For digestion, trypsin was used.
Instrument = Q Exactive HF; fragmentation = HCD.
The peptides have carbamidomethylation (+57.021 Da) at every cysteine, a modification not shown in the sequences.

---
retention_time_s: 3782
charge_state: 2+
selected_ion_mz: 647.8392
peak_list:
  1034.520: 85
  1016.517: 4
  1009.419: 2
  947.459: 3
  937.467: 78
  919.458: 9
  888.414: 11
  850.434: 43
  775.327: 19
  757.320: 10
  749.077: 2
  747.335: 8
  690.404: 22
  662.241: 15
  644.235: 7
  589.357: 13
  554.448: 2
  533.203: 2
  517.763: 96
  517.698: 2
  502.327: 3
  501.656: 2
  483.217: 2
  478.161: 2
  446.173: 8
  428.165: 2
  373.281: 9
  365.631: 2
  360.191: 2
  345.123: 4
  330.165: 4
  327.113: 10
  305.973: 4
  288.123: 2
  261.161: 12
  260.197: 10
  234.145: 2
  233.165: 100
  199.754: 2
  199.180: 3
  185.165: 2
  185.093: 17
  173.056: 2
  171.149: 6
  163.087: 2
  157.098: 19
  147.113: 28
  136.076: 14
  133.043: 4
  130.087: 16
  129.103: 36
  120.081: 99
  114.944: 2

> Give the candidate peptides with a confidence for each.
FIPSCTSELLK [0.99]

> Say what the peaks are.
{"Imm-F": 120.081, "y1-H2O": 129.103, "y1-NH3": 130.087, "Imm-C(cam)": 133.043, "y1": 147.113, "internal-PS-CO": 157.098, "internal-PS": 185.093, "a2": 233.165, "y2": 260.197, "b2": 261.161, "internal-PSC-H2O": 327.113, "internal-SEL": 330.165, "internal-PSC": 345.123, "y3": 373.281, "internal-PSCT": 446.173, "internal-CTSE": 478.161, "y4": 502.327, "y9^2": 517.763, "internal-PSCTS": 533.203, "y5": 589.357, "internal-PSCTSE": 662.241, "y6": 690.404, "y7": 850.434, "y8-H2O": 919.458, "y8": 937.467, "y9-H2O": 1016.517, "y9": 1034.520}

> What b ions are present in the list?
b2.

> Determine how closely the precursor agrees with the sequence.
m/z (calc) = 647.8392; error = 0.0 ppm.

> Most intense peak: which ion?
At m/z 233.165 the ion is a2, which denotes the first 2 residues (FI), charge 1+, minus CO.